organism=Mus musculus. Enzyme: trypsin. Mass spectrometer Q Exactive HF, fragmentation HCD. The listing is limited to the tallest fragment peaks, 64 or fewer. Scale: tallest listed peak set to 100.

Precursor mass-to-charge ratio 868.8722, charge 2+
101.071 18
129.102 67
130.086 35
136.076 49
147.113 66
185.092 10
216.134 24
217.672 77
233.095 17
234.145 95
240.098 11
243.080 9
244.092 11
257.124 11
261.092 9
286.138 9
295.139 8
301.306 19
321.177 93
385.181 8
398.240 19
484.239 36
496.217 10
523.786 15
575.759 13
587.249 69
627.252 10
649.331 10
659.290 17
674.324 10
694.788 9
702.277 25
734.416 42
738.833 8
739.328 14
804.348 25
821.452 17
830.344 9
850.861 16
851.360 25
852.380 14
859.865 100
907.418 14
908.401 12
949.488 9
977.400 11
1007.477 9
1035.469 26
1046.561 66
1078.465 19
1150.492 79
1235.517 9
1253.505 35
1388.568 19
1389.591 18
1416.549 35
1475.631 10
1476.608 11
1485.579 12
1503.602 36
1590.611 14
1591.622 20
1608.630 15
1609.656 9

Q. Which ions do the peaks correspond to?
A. {"Imm-Q": 101.071, "y1-H2O": 129.102, "y1-NH3": 130.086, "Imm-Y": 136.076, "y1": 147.113, "y2-H2O": 216.134, "a2": 233.095, "y2": 234.145, "b2-H2O": 243.080, "internal QD": 244.092, "b2": 261.092, "y3": 321.177, "y4": 484.239, "b9 2+": 575.759, "y5": 587.249, "b10 2+": 627.252, "b5": 659.290, "y6": 702.277, "y12 2+": 738.833, "y12 2+ iso1": 739.328, "y13 2+": 804.348, "y7": 830.344, "precursor-H2O 2+": 859.865, "b7": 907.418, "y8": 977.400, "a8": 1007.477, "b8": 1035.469, "y9": 1078.465, "b9": 1150.492, "b10-H2O": 1235.517, "b10": 1253.505, "a11": 1388.568, "b11": 1416.549, "b12-H2O": 1485.579, "b12": 1503.602, "b13": 1590.611, "b13 iso1": 1591.622}

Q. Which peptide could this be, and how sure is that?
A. EMQNRTFQDCYSSK
Match confidence: near certain, 99%
Lower-ranked matches: -

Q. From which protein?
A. Enoyl-CoA hydratase, mitochondrial (Echs1, Q8BH95), residues 102 to 115 (shared; other genes: 1).

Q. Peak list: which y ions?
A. y1, y2, y3, y4, y5, y6, y7, y8, y9, y12 and y13.